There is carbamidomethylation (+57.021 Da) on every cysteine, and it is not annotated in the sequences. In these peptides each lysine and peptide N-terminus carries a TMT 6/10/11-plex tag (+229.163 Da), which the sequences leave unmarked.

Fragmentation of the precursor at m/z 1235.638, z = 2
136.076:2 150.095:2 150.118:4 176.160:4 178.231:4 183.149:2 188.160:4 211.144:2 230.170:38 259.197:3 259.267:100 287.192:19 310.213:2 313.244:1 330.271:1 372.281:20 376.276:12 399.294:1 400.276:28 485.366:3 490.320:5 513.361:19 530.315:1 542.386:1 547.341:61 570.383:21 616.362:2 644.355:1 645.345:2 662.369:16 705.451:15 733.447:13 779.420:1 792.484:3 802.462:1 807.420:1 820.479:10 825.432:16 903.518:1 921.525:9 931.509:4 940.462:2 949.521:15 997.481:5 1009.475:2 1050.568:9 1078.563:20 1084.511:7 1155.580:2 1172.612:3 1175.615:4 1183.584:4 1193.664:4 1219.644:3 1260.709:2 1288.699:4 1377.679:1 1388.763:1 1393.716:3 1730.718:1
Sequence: GILGYSEEPLVSGDYNGNK
Certainty: fairly confident
PTMs: only the fixed ones
Theoretical neutral mass: 2469.2793 Da
Bond coverage: 13 of 18
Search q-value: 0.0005
From protein: Glyceraldehyde-3-phosphate dehydrogenase 1 (gapA, P09124)
Residues: 271-289
Residues whose order the peaks leave open: V11-N16
Peaks accounted for:
- y3, 547.341
- intact tag, 230.170
- b2, 400.276
- b4, 570.383
- a2, 372.281
- b8, 1078.563
- b1, 287.192
- b3, 513.361
- b7, 949.521
- a5, 705.451
- b5, 733.447
- y1, 376.276
- b6, 820.479
- a7, 921.525
- a8, 1050.568
- y2, 490.320
- b10, 1288.699
- b9, 1175.615
- b7-18, 931.509
- a6, 792.484
- a3, 485.366
- a1, 259.197
- a10, 1260.709
- internal PL, 211.144
- internal PL-28, 183.149
- imm. Y, 136.076
- internal PLV, 310.213
- y3-17, 530.315
- a4, 542.386
- b6-18, 802.462
- y4-17, 644.355
- y5-17, 807.420

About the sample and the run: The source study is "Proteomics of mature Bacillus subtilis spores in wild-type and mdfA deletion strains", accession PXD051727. The sample was taken from Bacillus subtilis PY79. Sample conditions: strain: PY79; material: mature spores; extract: high pH reversed-phase peptide fraction; fraction: 2. Peptides were produced with trypsin as the protease. Note that the instrument was Orbitrap Fusion.